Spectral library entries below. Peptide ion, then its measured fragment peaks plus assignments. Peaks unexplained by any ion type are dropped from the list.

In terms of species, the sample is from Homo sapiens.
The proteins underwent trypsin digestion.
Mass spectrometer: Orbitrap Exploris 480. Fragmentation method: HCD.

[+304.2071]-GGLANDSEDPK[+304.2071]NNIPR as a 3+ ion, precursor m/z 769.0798
175.119 / 0.26 (y1), 255.146 / 0.24 (y2-NH3), 272.172 / 0.49 (y2),
305.215 / 0.25 (tag ion), 362.237 / 0.25 (b1), 385.257 / 0.14 (y3),
419.258 / 0.31 (b2), 499.300 / 0.10 (y4), 504.347 / 0.16 (a3),
532.341 / 0.35 (b3), 571.852 / 1.00 (y7++), 603.377 / 0.37 (b4),
613.344 / 0.09 (y5), 717.420 / 0.20 (b5), 737.402 / 0.12 (y10++),
758.448 / 0.08 (internal PK[+304.2071]NN), 832.447 / 0.34 (b6), 1125.673 / 0.14 (y7-NH3),
1142.697 / 0.72 (y7), 1163.550 / 0.38 (b9), 1473.801 / 0.10 (y10)
ID confidence: 0.99

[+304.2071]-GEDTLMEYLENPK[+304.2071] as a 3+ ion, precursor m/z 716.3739
136.076 / 1.00 (imm(Y)), 305.215 / 0.42 (tag ion), 451.320 / 0.54 (y1),
548.371 / 0.59 (y2), 606.305 / 0.21 (b3), 662.415 / 0.12 (y3),
689.342 / 0.11 (b4-H2O), 707.355 / 0.36 (b4), 820.438 / 0.43 (b5),
951.480 / 0.16 (b6), 1080.521 / 0.32 (b7)
ID confidence: 0.99

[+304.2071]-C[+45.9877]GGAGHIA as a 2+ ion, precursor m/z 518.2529
110.071 / 1.00 (imm(H)), 167.093 / 0.07 (internal GH-CO), 195.088 / 0.03 (internal GH),
203.139 / 0.01 (y2), 223.156 / 0.03 (internal HI-CO), 251.150 / 0.02 (internal HI),
305.215 / 0.04 (tag ion), 417.190 / 0.01 (b6++), 454.211 / 0.02 (b1),
511.232 / 0.02 (b2), 568.254 / 0.10 (b3), 611.297 / 0.05 (a4),
639.291 / 0.15 (b4), 668.318 / 0.03 (a5), 696.313 / 0.43 (b5)
ID confidence: 0.98